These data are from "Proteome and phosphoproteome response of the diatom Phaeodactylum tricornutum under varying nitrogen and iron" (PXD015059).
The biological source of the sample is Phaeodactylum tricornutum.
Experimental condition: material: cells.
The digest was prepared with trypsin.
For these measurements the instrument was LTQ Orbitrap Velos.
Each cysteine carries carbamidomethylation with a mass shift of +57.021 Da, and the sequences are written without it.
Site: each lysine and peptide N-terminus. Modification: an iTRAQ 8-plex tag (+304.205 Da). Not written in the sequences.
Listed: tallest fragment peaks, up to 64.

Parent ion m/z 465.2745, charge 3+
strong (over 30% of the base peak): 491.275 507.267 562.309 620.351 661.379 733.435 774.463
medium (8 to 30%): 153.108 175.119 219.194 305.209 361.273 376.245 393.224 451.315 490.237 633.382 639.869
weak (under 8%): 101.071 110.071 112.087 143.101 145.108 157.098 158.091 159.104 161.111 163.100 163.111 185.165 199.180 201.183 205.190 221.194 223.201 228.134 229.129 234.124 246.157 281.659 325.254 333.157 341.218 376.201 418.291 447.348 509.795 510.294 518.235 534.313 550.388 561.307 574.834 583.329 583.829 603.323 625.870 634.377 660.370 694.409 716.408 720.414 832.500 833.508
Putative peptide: ADAVLLNFAR, probability 99%
Mods: only the fixed ones
Calculated mass: 1392.8032 Da
Precursor error: -1.1 ppm
Matched intensity: 76%
Taxon: Phaeodactylum tricornutum
Precursor neutral mass: 1392.802 Da
Order not shown by the fragments: none
Explained peaks: imm. R-NH3 at 112.09 | y1-NH3 at 158.09 | y1 at 175.12 | LN internal at 228.13 | y2-NH3 at 229.13 | y2 at 246.16 | NFA internal at 333.16 | LLN internal at 341.22 | y3-NH3 at 376.20 | b1 at 376.25 | y3 at 393.22 | y4-NH3 at 490.24 | b2 at 491.28 | y4 at 507.27 | y9++ at 509.80 | y9++ isotope at 510.29 | a3 at 534.31 | b3 at 562.31 | y5-NH3 at 603.32 | y5 at 620.35 | a4 at 633.38 | b4 at 661.38 | y6-NH3 at 716.41 | y6 at 733.44 | b5 at 774.46 | y7 at 832.50 | y7 isotope at 833.51